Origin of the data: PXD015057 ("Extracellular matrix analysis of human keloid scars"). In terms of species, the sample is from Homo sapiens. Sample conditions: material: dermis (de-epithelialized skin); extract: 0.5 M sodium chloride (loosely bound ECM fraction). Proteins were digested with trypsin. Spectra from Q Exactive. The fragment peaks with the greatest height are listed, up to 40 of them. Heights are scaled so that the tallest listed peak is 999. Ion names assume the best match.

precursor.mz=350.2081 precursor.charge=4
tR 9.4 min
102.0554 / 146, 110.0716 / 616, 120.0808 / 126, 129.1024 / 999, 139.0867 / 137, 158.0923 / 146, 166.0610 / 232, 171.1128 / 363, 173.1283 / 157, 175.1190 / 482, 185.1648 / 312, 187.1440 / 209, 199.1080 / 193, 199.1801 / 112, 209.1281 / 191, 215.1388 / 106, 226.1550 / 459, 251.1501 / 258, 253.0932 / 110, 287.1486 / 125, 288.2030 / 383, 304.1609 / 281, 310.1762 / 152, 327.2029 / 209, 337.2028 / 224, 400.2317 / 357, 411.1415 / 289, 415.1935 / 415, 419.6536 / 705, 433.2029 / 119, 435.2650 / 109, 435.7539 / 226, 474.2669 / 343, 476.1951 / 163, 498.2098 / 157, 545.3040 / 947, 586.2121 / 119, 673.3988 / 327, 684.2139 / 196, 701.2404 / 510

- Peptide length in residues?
  The peptide has 13 residues.

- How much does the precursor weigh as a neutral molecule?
  That works out to 1396.803 Da: (m/z − 1.00728) × 4.

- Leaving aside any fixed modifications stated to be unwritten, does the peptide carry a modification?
  The answer is no.

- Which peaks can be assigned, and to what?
  545.3040,y5
175.1190,y1
226.1550,b2
288.2030,y2
474.2669,y4
673.3988,y6
435.7539,y8-17^2+
337.2028,y6^2+
327.2029,b3
209.1281,y3^2+
310.1762,b3-17
158.0923,y1-17
102.0554,immonium E
435.2650,y8-18^2+

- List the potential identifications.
  KPTPSTLKAGELR - near certain

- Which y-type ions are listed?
  y1, y2, y3, y4, y5 and y6.

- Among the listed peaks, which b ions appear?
  b2 and b3.